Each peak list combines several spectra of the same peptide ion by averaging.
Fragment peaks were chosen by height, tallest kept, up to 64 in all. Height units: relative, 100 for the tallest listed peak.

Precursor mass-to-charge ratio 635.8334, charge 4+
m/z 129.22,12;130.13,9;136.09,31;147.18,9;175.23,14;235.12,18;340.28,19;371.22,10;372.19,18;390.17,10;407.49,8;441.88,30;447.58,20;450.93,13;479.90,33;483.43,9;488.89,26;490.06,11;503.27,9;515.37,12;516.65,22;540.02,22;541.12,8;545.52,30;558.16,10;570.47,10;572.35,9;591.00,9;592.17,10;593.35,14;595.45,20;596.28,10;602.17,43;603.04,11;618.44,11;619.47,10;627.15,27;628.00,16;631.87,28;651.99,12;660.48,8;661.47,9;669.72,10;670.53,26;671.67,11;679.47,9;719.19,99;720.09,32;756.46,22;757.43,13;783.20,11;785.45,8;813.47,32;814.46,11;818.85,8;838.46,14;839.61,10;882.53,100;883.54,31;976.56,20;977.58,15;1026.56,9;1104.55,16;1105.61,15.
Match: RVVSQADGYQPHLIAPEQGYRR
Probability correct: 0.99
Mods: none
Elemental formula: C111H174N36O33
Matched intensity: 40%
Marked peaks:
m/z 129.22,12 = unassigned;130.13,9 = unassigned;136.09,31 = Y immonium;147.18,9 = unassigned;175.23,14 = y1;235.12,18 = unassigned;340.28,19 = y5^2;371.22,10 = unassigned;372.19,18 = unassigned;390.17,10 = unassigned;407.49,8 = b8^2;441.88,30 = unassigned;447.58,20 = unassigned;450.93,13 = unassigned;479.90,33 = y12^3;483.43,9 = unassigned;488.89,26 = b9^2 or y8^2;490.06,11 = unassigned;503.27,9 = unassigned;515.37,12 = unassigned;516.65,22 = unassigned;540.02,22 = unassigned;541.12,8 = unassigned;545.52,30 = y9^2;558.16,10 = unassigned;570.47,10 = b5;572.35,9 = unassigned;591.00,9 = unassigned;592.17,10 = unassigned;593.35,14 = unassigned;595.45,20 = unassigned;596.28,10 = unassigned;602.17,43 = y10^2;603.04,11 = unassigned;618.44,11 = unassigned;619.47,10 = unassigned;627.15,27 = unassigned;628.00,16 = unassigned;631.87,28 = unassigned;651.99,12 = unassigned;660.48,8 = unassigned;661.47,9 = unassigned;669.72,10 = unassigned;670.53,26 = y11^2;671.67,11 = unassigned;679.47,9 = y5;719.19,99 = y12^2;720.09,32 = unassigned;756.46,22 = b7;757.43,13 = b7 iso1;783.20,11 = y13^2 or b14^2;785.45,8 = a8;813.47,32 = b8;814.46,11 = b8 iso1;818.85,8 = unassigned;838.46,14 = unassigned;839.61,10 = unassigned;882.53,100 = unassigned;883.54,31 = unassigned;976.56,20 = y8 or b9;977.58,15 = unassigned;1026.56,9 = unassigned;1104.55,16 = b10;1105.61,15 = unassigned.

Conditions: The biological material was derived from Zea mays. Fragmentation = HCD. Expect fragment mass errors of up to 0.5 m/z.